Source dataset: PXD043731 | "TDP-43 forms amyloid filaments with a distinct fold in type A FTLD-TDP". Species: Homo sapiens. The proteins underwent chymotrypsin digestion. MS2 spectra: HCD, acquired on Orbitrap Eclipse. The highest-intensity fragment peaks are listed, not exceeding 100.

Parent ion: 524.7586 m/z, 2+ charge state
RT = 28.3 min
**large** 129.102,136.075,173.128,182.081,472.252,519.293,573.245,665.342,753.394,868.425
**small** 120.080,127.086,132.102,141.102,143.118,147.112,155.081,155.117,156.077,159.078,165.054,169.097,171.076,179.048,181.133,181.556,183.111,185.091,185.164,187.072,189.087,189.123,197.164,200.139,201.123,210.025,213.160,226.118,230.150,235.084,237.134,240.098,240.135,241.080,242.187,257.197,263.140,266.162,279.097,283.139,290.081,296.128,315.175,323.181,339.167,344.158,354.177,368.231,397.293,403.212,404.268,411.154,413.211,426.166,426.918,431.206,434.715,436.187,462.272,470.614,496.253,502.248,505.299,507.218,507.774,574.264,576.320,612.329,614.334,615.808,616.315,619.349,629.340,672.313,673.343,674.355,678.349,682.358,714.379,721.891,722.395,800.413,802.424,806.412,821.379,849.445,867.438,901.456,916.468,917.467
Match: KKFYDANY
Conf.: high
Modifications: none; Formula: C50H69N11O14; Monoisotopic mass: 1047.5025 Da; Share of listed intensity explained: 20%; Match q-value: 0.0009
Ions assigned: 120.080: Imm-F, 136.075: Imm-Y, 182.081: y1, 257.197: b2, 279.097: y2-NH3, 296.128: y2, 404.268: b3, 665.342: b5-NH3, 682.358: b5, 753.394: b6, 867.438: b7